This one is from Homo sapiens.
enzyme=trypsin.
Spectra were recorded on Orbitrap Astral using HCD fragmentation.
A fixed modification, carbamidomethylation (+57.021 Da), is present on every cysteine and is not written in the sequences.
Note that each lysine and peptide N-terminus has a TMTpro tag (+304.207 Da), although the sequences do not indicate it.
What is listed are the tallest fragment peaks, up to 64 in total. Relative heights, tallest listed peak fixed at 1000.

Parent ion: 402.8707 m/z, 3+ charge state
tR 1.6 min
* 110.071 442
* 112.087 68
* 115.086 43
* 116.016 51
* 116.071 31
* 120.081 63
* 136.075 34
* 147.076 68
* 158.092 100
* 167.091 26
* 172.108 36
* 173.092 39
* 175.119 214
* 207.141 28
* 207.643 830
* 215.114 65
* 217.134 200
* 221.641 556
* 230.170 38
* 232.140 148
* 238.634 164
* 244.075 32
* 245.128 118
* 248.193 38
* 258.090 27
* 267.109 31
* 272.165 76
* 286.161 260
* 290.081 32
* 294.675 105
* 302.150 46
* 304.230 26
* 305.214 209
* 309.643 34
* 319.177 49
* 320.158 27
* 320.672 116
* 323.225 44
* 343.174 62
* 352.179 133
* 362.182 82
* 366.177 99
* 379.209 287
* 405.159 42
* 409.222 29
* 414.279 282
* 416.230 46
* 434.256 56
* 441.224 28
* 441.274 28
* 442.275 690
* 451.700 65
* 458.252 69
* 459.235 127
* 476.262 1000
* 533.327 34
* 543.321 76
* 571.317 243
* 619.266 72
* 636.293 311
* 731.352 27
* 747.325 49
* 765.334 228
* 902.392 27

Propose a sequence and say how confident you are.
{"HECPFGR": "99%"}

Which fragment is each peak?
110.071: imm(H), 112.087: imm(R-NH3), 120.081: imm(F), 158.092: y1-NH3, 175.119: y1, 215.114: y2-NH3, 217.134: internal PF-CO, 221.641: b1^2, 232.140: y2, 238.634: y4^2, 245.128: internal PF, 258.090: internal CP, 286.161: b2^2, 290.081: internal EC, 302.150: internal PFG, 305.214: cleaved tag, 362.182: y3-NH3, 366.177: b3^2, 379.209: y3, 405.159: internal CPF, 414.279: a1, 442.275: b1, 458.252: y4-H2O, 459.235: y4-NH3, 476.262: y4, 543.321: a2, 571.317: b2, 619.266: y5-NH3, 636.293: y5, 731.352: b3, 747.325: y6-H2O, 765.334: y6

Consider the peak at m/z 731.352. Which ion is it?
The peak at m/z 731.352 belongs to b3, i.e. the first 3 residues (HEC), charge 1+.